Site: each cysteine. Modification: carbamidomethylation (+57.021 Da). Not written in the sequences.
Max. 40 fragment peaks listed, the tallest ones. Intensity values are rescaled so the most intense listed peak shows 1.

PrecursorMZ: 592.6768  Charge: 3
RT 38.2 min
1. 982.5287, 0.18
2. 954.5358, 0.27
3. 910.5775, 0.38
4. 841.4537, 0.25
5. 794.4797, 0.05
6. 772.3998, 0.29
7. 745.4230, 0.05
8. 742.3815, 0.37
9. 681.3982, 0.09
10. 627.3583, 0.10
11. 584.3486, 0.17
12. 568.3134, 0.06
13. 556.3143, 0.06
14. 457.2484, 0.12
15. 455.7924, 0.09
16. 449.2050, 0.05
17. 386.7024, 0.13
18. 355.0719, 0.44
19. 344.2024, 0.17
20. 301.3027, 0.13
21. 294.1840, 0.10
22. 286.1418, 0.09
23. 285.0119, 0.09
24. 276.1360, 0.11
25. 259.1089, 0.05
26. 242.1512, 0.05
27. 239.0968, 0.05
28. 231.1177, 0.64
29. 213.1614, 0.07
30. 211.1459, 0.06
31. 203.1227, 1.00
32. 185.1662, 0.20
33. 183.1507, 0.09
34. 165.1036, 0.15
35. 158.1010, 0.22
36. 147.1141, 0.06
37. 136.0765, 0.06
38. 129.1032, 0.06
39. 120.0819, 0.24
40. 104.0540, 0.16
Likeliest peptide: IQAPSAILPLPGQSVER
Confidence in the match: favoured
Ion assignments: [(242.15, "b2+"), (386.70, "y7++"), (568.31, "b6+"), (681.40, "b7+"), (772.40, "y7+"), (794.48, "b8+"), (982.53, "y9+")]

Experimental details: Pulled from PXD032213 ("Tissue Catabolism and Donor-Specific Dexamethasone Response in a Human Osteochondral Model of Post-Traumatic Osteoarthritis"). Derived from Homo sapiens. Protease for the digest: trypsin. The instrument in this experiment was Q Exactive HF-X; ions were fragmented by HCD.